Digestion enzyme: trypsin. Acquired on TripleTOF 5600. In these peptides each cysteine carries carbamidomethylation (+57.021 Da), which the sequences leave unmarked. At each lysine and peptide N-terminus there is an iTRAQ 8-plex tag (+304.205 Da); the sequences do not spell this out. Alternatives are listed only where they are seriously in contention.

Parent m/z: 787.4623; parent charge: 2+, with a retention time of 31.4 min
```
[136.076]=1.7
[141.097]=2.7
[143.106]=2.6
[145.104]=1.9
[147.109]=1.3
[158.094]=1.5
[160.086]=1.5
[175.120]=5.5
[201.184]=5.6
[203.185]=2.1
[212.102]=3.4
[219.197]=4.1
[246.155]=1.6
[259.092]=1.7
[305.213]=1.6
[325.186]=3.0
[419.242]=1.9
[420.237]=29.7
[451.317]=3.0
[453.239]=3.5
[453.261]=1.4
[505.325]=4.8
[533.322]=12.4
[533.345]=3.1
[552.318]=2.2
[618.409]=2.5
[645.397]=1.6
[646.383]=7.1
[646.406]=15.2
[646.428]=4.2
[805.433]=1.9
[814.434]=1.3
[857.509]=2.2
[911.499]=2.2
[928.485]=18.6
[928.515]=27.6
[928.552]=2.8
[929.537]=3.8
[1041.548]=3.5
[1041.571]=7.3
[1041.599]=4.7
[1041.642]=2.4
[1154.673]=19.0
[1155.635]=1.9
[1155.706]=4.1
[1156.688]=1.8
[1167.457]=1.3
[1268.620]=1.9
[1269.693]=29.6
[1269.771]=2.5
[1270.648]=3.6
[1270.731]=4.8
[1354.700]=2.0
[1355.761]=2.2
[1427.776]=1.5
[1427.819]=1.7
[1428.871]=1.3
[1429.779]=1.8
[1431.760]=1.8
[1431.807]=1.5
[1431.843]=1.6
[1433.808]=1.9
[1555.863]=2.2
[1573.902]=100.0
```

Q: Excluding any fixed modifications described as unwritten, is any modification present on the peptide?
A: No.

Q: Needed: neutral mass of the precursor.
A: 1572.910 Da, obtained as 2 × (m/z − 1.00728).

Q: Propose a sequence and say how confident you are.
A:
- DIIPNIQVMAR [near certain]

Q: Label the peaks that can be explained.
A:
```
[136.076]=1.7 unknown
[141.097]=2.7 unknown
[143.106]=2.6 unknown
[145.104]=1.9 unknown
[147.109]=1.3 unknown
[158.094]=1.5 y1-NH3
[160.086]=1.5 unknown
[175.120]=5.5 y1
[201.184]=5.6 unknown
[203.185]=2.1 unknown
[212.102]=3.4 unknown
[219.197]=4.1 unknown
[246.155]=1.6 y2
[259.092]=1.7 unknown
[305.213]=1.6 whole tag
[325.186]=3.0 int(IPN)
[419.242]=1.9 unknown
[420.237]=29.7 b1
[451.317]=3.0 unknown
[453.239]=3.5 unknown
[453.261]=1.4 unknown
[505.325]=4.8 a2
[533.322]=12.4 b2
[533.345]=3.1 unknown
[552.318]=2.2 int(PNIQV)
[618.409]=2.5 a3
[645.397]=1.6 unknown
[646.383]=7.1 unknown
[646.406]=15.2 b3
[646.428]=4.2 unknown
[805.433]=1.9 unknown
[814.434]=1.3 y7-NH3
[857.509]=2.2 b5
[911.499]=2.2 unknown
[928.485]=18.6 unknown
[928.515]=27.6 y8
[928.552]=2.8 unknown
[929.537]=3.8 unknown
[1041.548]=3.5 unknown
[1041.571]=7.3 unknown
[1041.599]=4.7 y9
[1041.642]=2.4 unknown
[1154.673]=19.0 y10
[1155.635]=1.9 unknown
[1155.706]=4.1 unknown
[1156.688]=1.8 unknown
[1167.457]=1.3 unknown
[1268.620]=1.9 unknown
[1269.693]=29.6 unknown
[1269.771]=2.5 unknown
[1270.648]=3.6 unknown
[1270.731]=4.8 unknown
[1354.700]=2.0 unknown
[1355.761]=2.2 unknown
[1427.776]=1.5 unknown
[1427.819]=1.7 unknown
[1428.871]=1.3 unknown
[1429.779]=1.8 unknown
[1431.760]=1.8 unknown
[1431.807]=1.5 unknown
[1431.843]=1.6 unknown
[1433.808]=1.9 unknown
[1555.863]=2.2 unknown
[1573.902]=100.0 prec
```

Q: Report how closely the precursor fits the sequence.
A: That is an error of +8.6 ppm, since the calculated m/z is 787.4555.